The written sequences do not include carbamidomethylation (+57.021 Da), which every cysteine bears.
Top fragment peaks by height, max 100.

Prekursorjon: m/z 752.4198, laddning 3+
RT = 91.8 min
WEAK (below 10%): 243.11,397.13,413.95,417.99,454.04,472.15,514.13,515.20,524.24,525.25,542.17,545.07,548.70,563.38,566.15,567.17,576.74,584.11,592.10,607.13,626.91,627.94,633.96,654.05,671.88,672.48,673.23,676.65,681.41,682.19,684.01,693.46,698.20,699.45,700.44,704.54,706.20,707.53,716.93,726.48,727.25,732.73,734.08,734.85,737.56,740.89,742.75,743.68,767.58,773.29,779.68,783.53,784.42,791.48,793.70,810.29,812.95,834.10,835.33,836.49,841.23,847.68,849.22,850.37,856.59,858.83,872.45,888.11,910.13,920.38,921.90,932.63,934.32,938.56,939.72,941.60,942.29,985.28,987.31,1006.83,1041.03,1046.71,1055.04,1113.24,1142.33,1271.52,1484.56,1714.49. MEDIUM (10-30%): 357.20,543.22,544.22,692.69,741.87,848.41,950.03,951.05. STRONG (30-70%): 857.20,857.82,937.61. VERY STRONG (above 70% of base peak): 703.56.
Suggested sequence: QTLAGLNPFSIQLVTEWPIK (prob. 90%)
PTMs: none
Formula: C106H167N25O29
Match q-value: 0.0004
Observed mass: 2254.238 Da
Stretches of unproven order: Q1-L6, P8-F9, I11-Q12, P18-K20
Annotated peaks:
357.20 y3
397.13 b4-NH3
515.20 b10 2+
543.22 y4
567.17 b6-NH3
584.11 b6
671.88 y5
692.69 b13 2+
698.20 b7
741.87 b14 2+
773.29 y6
848.41 b16-H2O 2+ or b16-NH3 2+
857.20 b16 2+
872.45 y7
942.29 b9
950.03 b17 2+
985.28 y8
1055.04 b19 2+ or y19-H2O 2+

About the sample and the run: Peptides were produced with trypsin as the protease. Fragmentation used: CID. Low-resolution MS/MS; allow 0.5 m/z on fragment masses.